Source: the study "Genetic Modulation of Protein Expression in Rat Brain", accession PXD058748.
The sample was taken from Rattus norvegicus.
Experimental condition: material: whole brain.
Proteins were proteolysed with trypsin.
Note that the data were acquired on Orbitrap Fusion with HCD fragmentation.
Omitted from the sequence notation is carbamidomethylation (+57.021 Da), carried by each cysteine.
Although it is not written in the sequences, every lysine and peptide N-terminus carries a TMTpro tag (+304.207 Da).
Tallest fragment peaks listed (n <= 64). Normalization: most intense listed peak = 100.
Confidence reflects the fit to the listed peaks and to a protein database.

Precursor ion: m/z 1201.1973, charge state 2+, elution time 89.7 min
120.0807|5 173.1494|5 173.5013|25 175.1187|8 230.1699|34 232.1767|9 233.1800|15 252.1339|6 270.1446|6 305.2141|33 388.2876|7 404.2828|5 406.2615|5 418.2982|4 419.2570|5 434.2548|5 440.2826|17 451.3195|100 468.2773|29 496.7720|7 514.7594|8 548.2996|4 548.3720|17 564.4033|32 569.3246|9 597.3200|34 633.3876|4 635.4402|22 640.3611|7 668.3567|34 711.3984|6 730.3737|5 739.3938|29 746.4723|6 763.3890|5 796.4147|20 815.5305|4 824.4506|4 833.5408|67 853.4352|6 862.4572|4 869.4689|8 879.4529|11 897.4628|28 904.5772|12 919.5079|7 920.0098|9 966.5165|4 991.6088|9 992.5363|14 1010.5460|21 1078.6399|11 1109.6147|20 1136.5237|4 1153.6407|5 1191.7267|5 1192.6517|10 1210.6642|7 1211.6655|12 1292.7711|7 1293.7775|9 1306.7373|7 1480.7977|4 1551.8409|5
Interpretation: YEAAGTLVTLSSAPTAIK (confidence 0.99)
Precursor error: +1.6 ppm
Explained intensity: 71%
Bonds covered: 16 of 17
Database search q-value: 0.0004
Protein: Coatomer subunit beta (Copb1, P23514)
Position in protein: 262-279
Protein's organism: Rattus norvegicus
Neutral mass: 2400.380 Da
Fragment matches:
120.0807|5 [?] 173.1494|5 [?] 173.5013|25 [?] 175.1187|8 [?] 230.1699|34 [?] 232.1767|9 [?] 233.1800|15 [?] 252.1339|6 [internal APT-H2O] 270.1446|6 [internal APT] 305.2141|33 [whole tag] 388.2876|7 [?] 404.2828|5 [?] 406.2615|5 [?] 418.2982|4 [?] 419.2570|5 [?] 434.2548|5 [?] 440.2826|17 [a1] 451.3195|100 [y1] 468.2773|29 [b1] 496.7720|7 [?] 514.7594|8 [?] 548.2996|4 [?] 548.3720|17 [?] 564.4033|32 [y2] 569.3246|9 [a2] 597.3200|34 [b2] 633.3876|4 [?] 635.4402|22 [y3] 640.3611|7 [a3] 668.3567|34 [b3] 711.3984|6 [a4] 730.3737|5 [?] 739.3938|29 [b4] 746.4723|6 [?] 763.3890|5 [?] 796.4147|20 [b5] 815.5305|4 [y5-H2O] 824.4506|4 [?] 833.5408|67 [y5] 853.4352|6 [?] 862.4572|4 [?] 869.4689|8 [a6] 879.4529|11 [b6-H2O] 897.4628|28 [b6] 904.5772|12 [y6] 919.5079|7 [?] 920.0098|9 [?] 966.5165|4 [?] 991.6088|9 [y7] 992.5363|14 [b7-H2O] 1010.5460|21 [b7] 1078.6399|11 [y8] 1109.6147|20 [b8] 1136.5237|4 [?] 1153.6407|5 [?] 1191.7267|5 [y9] 1192.6517|10 [b9-H2O] 1210.6642|7 [b9] 1211.6655|12 [?] 1292.7711|7 [y10] 1293.7775|9 [y10 13C] 1306.7373|7 [?] 1480.7977|4 [?] 1551.8409|5 [?]